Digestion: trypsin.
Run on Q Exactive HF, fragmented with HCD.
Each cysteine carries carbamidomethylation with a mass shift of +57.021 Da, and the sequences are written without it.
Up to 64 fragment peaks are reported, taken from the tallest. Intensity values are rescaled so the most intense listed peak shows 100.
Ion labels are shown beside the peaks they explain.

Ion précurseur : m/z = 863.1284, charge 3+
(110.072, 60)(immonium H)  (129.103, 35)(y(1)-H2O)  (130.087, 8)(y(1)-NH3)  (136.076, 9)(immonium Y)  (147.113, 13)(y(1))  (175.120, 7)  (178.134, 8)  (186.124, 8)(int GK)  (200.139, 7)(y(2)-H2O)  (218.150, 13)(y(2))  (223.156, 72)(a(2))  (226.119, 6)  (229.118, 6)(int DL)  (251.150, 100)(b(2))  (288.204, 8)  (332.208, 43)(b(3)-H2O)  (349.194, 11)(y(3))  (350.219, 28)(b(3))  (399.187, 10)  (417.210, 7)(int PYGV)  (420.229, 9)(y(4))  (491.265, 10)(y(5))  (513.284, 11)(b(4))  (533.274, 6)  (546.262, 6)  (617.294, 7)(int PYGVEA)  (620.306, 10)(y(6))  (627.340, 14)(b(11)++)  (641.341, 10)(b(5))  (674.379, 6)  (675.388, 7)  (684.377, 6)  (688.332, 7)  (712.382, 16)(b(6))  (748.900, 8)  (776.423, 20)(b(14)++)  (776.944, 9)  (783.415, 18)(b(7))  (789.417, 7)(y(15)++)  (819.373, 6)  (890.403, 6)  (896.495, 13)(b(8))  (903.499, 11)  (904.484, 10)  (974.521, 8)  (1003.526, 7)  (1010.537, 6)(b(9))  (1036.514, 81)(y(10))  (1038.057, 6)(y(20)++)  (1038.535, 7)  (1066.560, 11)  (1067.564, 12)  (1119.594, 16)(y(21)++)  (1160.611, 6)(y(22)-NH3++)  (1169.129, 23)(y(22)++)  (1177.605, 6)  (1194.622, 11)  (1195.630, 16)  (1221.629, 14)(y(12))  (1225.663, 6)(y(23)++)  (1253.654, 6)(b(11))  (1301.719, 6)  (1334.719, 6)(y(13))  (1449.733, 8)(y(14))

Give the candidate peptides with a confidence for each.
HLVYQAAINKDLGKPYGVEAAMAK (0.99)

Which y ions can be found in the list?
y1, y2, y3, y4, y5, y6, y10, y12, y13, y14, y15, y20, y21, y22 and y23.

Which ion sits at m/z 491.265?
That peak, m/z 491.265, is y(5): the last 5 residues (AAMAK), charge 1+.

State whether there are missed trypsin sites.
Missed sites: 1, after K10.